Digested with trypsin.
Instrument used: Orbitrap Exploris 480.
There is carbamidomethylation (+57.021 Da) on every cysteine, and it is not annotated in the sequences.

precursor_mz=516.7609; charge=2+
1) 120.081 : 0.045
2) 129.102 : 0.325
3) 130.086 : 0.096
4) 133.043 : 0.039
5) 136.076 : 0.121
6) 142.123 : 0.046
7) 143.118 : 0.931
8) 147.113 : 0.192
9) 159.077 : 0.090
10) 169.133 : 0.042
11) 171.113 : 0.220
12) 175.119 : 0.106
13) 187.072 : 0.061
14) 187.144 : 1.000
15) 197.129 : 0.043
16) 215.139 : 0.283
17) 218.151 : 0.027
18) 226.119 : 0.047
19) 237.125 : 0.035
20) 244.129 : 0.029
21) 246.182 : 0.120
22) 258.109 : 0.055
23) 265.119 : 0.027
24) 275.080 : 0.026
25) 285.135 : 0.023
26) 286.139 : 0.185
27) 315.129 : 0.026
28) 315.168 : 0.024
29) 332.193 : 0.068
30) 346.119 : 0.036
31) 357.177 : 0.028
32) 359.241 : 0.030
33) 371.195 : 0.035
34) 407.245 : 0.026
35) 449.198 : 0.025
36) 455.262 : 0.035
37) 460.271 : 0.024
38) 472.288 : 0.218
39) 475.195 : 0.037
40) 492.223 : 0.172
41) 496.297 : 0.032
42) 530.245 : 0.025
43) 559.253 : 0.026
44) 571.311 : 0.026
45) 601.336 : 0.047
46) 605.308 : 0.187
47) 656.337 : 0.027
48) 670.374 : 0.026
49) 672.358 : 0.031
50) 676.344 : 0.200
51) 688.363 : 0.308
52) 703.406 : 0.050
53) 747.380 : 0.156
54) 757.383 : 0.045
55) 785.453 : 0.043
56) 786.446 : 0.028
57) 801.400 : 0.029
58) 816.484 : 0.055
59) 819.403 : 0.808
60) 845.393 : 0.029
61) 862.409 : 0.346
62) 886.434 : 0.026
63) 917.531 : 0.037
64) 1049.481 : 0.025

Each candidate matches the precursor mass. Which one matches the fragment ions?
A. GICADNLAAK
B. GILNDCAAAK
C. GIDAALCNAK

Answer: C
Matching b and y ions: 4 for A, 4 for B and 11 for C.

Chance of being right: 99%
Peak annotations: y(1)+ at 147.113, y(2)+ at 218.151, y(3)+ at 332.193, y(4)+ at 492.223, y(5)+ at 605.308, y(6)+ at 676.344, y(7)+ at 747.380, y(8)+ at 862.409, b(2)+ at 171.113, b(3)+ at 286.139, b(4)+ at 357.177, y(1)-H2O+ at 129.102, y(1)-NH3+ at 130.086, y(3)-NH3+ at 315.168, y(4)-NH3+ at 475.195, a(2)+ at 143.118, int. DAA at 258.109, int. CNA at 346.119, int. IDAA at 371.195, imm C(cam) at 133.043